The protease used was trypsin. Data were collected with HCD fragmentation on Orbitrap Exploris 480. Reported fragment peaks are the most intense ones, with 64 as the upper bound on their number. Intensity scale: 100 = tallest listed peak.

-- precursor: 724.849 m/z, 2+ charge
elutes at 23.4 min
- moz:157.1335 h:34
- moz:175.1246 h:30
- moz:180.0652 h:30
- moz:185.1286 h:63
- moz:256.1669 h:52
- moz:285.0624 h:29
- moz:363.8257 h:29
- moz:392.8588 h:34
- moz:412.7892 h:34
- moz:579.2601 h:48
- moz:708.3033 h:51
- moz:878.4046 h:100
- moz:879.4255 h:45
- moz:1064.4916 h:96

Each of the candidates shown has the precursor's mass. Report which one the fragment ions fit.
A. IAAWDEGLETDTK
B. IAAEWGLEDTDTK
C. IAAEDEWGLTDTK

Answer: B (IAAEWGLEDTDTK). Totals of matched b and y ions: 2 for A, 6 for B and 3 for C.

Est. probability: 0.99
Interpreted peaks:
ion	m/z
a2	157.1335
b2	185.1286
b3	256.1669
y5	579.2601
y6	708.3033
y8	878.4046
y9	1064.4916